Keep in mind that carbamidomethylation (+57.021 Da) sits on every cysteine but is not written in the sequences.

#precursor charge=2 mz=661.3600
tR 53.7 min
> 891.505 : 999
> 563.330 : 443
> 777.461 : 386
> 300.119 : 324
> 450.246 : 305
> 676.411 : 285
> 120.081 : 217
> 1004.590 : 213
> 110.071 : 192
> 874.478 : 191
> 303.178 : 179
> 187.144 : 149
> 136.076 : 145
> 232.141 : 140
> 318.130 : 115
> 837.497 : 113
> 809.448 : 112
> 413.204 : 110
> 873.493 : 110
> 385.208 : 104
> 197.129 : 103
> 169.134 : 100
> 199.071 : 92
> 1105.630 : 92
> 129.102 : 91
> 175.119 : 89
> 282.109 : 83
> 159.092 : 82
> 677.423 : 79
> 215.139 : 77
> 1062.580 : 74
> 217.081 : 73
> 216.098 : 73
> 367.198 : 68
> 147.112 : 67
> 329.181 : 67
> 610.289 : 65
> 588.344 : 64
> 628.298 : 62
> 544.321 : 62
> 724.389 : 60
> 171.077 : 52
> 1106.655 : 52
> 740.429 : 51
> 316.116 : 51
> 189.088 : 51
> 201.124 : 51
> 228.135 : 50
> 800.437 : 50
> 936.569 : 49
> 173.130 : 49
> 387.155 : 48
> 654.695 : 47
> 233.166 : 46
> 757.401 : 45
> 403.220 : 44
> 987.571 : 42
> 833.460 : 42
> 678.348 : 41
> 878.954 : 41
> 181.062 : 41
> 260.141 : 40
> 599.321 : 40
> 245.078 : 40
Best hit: ESTINTLLFAGR 99%
PTMs: none
Theoretical neutral mass: 1320.7038 Da
Explained intensity: 67%
Bond coverage: 10 of 11
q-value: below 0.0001
What each peak is: 175.12 = y1, 232.14 = y2, 303.18 = y3, 450.25 = y4, 563.33 = y5, 676.41 = y6, 777.46 = y7, 891.51 = y8, 1004.59 = y9, 1105.63 = y10, 217.08 = b2, 318.13 = b3, 873.49 = y8-H2O, 874.48 = y8-NH3, 544.32 = y10-H2O 2+, 199.07 = b2-H2O, 300.12 = b3-H2O, 413.20 = b4-H2O, 628.30 = b6-H2O, 189.09 = a2, 187.14 = int(TI-CO), 197.13 = int(TI-H2O), 215.14 = int(TI), 216.10 = int(NT), 228.14 = int(IN), 329.18 = int(TIN), 120.08 = Imm-F

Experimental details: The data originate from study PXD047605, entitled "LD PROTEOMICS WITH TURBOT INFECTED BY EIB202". Species of origin: Scophthalmus maximus. Sample conditions: material: liver lipid droplets; time: 48 hours post-injection; treatment: PBS injection (control). Proteins were digested with trypsin. Which instrument and fragmentation? Q Exactive HF and HCD.